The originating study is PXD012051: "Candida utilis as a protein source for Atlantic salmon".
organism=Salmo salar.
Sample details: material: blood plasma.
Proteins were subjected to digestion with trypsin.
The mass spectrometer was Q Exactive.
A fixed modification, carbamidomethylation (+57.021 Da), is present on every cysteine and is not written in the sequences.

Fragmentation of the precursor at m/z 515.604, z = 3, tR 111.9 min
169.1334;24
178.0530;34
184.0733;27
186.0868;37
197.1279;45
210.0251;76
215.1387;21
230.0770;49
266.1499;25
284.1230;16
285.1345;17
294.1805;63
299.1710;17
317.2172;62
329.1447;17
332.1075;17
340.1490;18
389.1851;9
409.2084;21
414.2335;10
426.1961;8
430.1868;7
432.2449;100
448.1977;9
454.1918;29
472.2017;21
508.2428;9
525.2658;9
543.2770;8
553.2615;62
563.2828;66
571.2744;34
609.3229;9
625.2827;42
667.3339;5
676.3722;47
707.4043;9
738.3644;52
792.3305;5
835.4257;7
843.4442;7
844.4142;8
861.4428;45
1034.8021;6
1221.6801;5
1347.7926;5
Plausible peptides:
1) EIDNVIGQLMN[+0.9840]GLK (99%)
Molecular formula: C66H113N17O23S
Calculated monoisotopic mass: 1543.7916 Da
Share of listed intensity explained: 54%
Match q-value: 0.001
Neutral mass: 1543.790 Da
Peak labels:
y3: 317.2172
y4: 432.2449
y5: 563.2828
y6: 676.3722
y8: 861.4428
b4: 472.2017
b5: 571.2744
y4-H2O: 414.2335
y8-NH3: 844.4142
b3-H2O: 340.1490
b4-H2O: 454.1918
b5-H2O: 553.2615
b6-NH3: 667.3339
a2: 215.1387
a5: 543.2770
internal GQ: 186.0868
internal DN: 230.0770
internal IGQ: 299.1710
internal DNV: 329.1447